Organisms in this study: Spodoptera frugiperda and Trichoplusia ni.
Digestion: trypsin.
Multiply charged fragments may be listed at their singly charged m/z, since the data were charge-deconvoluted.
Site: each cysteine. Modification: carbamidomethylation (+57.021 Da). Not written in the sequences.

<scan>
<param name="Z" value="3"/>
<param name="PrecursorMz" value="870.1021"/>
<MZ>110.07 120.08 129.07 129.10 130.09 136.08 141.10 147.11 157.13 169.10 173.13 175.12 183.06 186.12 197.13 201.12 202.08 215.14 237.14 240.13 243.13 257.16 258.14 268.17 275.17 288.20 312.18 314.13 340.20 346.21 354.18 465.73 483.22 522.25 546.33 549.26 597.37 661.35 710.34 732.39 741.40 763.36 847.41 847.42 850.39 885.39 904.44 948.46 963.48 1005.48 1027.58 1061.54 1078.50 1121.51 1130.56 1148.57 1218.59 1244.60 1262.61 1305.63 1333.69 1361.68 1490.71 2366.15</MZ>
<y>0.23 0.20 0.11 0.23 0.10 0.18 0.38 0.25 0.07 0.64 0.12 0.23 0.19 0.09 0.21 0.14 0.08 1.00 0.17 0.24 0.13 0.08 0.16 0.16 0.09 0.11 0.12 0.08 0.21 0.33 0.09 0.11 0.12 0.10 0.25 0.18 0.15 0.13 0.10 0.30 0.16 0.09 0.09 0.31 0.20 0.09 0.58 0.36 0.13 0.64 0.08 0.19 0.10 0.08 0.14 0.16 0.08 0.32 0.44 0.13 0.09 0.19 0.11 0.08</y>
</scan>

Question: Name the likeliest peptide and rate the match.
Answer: EIPAANEVQHTLSNVTGN[+0.9840]ADSIAQK
Assignment confidence: 99%

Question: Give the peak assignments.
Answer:
147.11: y(1)
275.17: y(2)
346.21: y(3)
546.33: y(5)
661.35: y(6)
732.39: y(7)
847.42: y(8)
904.44: y(9)
1005.48: y(10)
1218.59: y(12)
1305.63: y(13)
2366.15: y(23)
243.13: b(2)
129.10: y(1)-H2O
130.09: y(1)-NH3
257.16: y(2)-H2O
258.14: y(2)-NH3
215.14: a(2)
240.13: int(PAA)
354.18: int(PAAN)
483.22: int(PAANE)
110.07: immonium H

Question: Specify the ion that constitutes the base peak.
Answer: For m/z 215.14, the assignment is a(2): the first 2 residues (EI), charge 1+, minus CO.